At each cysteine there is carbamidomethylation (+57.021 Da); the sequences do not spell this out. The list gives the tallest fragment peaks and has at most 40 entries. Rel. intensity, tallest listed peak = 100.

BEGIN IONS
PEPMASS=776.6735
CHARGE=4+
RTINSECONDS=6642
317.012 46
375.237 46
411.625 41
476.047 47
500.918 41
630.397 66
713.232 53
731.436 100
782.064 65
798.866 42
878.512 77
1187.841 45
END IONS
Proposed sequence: SGSEGPVLLLLHGGGHSALSWAVFTAAIISR
ID confidence: low, 60%
Precursor neutral mass: 3102.665 Da
Peak labels: 375.237: y3 | 630.397: y6 | 731.436: y7 | 878.512: y8

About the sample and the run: The sample was obtained from Homo sapiens. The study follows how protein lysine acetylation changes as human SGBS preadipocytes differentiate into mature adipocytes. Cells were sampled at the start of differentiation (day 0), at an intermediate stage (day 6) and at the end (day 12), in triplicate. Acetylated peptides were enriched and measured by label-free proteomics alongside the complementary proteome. Enzymatic digestion was performed using trypsin. The mass spectrometer was Q Exactive HF.